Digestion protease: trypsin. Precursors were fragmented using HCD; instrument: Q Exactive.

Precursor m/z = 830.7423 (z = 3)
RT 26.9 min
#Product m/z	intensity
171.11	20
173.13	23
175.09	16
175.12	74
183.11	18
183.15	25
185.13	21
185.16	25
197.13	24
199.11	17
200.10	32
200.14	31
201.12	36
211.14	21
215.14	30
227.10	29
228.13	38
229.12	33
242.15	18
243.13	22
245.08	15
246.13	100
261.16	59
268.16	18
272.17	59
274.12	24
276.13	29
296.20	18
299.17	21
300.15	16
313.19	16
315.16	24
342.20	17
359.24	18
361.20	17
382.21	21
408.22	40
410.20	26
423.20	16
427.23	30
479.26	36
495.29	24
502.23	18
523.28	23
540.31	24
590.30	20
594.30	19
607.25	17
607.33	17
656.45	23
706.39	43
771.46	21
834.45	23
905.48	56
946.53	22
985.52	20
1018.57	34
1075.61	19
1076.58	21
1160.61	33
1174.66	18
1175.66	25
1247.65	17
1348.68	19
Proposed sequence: C(+71.04)VADFFQFLTSPEIQVFYHK
Probability: 0.40
Could also be: none
Interpreted peaks: {"594.30": "y4", "1160.61": "y9", "1247.65": "y10", "1348.68": "y11", "274.12": "b2", "607.25": "b5", "523.28": "y8-H2O(2+)", "246.13": "a2"}